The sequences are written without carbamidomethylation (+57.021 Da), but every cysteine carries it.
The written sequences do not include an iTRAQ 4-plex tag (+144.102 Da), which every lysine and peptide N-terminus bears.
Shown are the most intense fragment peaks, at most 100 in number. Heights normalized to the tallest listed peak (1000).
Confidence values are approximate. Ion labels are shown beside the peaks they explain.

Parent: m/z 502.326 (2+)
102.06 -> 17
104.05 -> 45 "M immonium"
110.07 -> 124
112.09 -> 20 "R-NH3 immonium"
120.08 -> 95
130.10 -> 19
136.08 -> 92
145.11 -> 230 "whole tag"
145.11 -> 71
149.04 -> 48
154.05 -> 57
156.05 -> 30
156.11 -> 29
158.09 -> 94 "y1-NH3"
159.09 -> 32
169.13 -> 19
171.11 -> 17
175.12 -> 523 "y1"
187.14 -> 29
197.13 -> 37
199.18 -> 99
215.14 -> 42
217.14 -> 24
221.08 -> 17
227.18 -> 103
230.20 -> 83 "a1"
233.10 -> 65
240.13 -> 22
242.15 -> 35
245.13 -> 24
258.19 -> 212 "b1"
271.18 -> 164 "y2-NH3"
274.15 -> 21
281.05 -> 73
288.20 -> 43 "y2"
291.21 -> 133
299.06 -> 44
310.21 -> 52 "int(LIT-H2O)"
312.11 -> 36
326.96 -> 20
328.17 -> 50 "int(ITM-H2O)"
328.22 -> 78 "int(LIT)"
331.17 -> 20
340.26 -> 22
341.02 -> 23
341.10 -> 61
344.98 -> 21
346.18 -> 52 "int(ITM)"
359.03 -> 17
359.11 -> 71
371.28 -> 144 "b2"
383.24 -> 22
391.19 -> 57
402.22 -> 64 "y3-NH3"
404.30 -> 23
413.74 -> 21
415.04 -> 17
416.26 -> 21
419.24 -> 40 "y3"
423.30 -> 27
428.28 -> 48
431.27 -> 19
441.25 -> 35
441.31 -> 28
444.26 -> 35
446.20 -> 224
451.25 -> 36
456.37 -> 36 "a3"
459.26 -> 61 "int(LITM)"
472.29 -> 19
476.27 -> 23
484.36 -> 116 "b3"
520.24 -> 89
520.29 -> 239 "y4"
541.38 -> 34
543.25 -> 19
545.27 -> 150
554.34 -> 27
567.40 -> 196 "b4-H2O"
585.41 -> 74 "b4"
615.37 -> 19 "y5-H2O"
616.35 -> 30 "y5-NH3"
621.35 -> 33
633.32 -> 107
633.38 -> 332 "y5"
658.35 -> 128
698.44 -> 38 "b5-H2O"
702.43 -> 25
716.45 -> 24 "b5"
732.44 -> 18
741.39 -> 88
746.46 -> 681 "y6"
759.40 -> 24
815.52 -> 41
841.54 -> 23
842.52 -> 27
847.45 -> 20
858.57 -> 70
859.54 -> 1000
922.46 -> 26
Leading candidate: LLITMLR
Conf.: near certain
Also possible: nothing close
Modifications: only the fixed ones
Formula: C43[13C]3H86N11[15N]O10S
Monoisotopic mass: 1002.6382 Da
Explained intensity: 46%
Bond coverage: 6 of 6
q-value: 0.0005
Stretches of unproven order: none

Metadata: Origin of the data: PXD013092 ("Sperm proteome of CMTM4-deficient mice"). The origin of the sample is Mus musculus. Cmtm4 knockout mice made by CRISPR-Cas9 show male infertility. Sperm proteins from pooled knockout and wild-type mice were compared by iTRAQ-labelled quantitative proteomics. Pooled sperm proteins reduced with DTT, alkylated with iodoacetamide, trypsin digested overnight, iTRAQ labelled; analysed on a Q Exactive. Sample conditions: material: sperm; itraq mix: Cmtm4 knockout and wild type. Protein digestion was performed with trypsin. Acquisition was done on Q Exactive.